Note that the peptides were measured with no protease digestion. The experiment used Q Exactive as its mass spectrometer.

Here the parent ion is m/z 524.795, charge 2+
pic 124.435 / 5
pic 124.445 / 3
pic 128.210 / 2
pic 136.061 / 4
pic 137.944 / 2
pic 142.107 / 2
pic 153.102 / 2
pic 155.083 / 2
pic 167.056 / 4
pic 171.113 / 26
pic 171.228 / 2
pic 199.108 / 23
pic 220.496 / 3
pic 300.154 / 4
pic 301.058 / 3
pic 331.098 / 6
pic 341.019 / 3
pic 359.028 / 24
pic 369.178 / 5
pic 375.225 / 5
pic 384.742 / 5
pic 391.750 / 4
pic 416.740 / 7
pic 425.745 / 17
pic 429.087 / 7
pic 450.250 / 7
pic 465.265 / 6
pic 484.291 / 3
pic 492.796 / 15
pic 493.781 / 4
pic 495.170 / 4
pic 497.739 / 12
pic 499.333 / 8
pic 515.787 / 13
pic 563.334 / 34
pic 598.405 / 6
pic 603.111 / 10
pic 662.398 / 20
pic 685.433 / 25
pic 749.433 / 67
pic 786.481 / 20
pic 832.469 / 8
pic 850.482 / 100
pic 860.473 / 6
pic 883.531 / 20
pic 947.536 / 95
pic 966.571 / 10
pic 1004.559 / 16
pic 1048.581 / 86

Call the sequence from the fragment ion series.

The neutral mass calculated from the precursor m/z 524.795 and charge 2+ is 1047.575 Da.

y series, read from the C-terminus, starting from water plus a proton (19.018):
y ion 450.250: +431.232 = a gap of unknown composition
y ion 563.334: +113.084 = L/I
y ion 662.398: +99.064 = V
y ion 749.433: +87.035 = S
y ion 850.482: +101.049 = T
y ion 947.536: +97.054 = P
From the final y ion to the whole peptide (MH+): 101.05 = T

b series, read from the N-terminus, beginning at a proton (1.007):
b2 199.108: +198.101 = tentatively P + T, order unknown
b3 300.154: +101.046 = T
b ion 883.531: +583.377 = a gap of unknown composition
From the last b ion to the whole peptide (MH+ - H2O): 147.04 = M(+15.99)

Between the cleavages of b 883.531 and y 450.250, by the precursor mass: 284.19 = tentatively K + R, order unknown

These singly charged ions give only part of the sequence: TPTSVL[284.19]M(+15.99). Read L as L or I.

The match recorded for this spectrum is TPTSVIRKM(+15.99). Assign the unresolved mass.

- RK: calculated 284.196, observed 284.19
The whole peptide comes to 1047.575 Da, against 1047.575 measured.

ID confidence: confident
What each peak is: 171.113 is a2, 199.108 is b2, 300.154 is b3, 369.178 is b4-H2O, 375.225 is y6(2+), 416.740 is y7-H2O(2+), 425.745 is y7(2+), 450.250 is y3, 465.265 is y8-H2O(2+), 492.796 is parent-CH4SO(2+), 499.333 is y4-CH4SO, 515.787 is parent-H2O(2+), 563.334 is y4, 598.405 is y5-CH4SO, 662.398 is y5, 685.433 is y6-CH4SO, 749.433 is y6, 786.481 is y7-CH4SO, 832.469 is y7-H2O, 850.482 is y7, 883.531 is b8, 947.536 is y8, 1048.581 is parent